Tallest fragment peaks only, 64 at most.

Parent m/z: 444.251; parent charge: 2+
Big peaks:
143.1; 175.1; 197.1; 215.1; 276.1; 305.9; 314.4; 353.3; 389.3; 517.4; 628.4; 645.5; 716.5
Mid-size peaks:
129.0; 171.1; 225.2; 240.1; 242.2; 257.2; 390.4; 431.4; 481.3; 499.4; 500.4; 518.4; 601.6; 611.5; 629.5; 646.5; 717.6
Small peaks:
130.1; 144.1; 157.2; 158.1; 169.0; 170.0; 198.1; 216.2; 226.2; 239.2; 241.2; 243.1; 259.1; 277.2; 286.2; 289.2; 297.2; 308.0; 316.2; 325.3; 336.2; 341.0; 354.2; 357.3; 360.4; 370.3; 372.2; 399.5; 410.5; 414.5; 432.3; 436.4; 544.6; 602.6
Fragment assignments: 175.1: y1+; 276.1: y2+; 389.3: y3+; 517.4: y4+; 645.5: y5+; 157.2: y1-H2O+; 158.1: y1-NH3+; 372.2: y3-NH3+; 225.2: b2-H2O+; 353.3: b3-H2O+; 215.1: a2+; 390.4: y3+ M+1; 518.4: y4+ M+1; 646.5: y5+ M+1
ID: EIQQLTR (0.99)
Elemental formula: C37H66N12O13
Calculated monoisotopic mass: 886.4872 Da
Species: Methylorubrum extorquens
Precursor neutral mass: 886.487 Da

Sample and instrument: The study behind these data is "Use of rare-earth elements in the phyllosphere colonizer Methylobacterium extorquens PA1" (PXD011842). Origin (species): Methylorubrum extorquens PA1. Experimental condition: strain: PA1; material: bacterial cells. Digest: trypsin. Mass spectrometer Orbitrap Fusion, fragmentation HCD. Expect fragment mass errors of up to 0.5 m/z.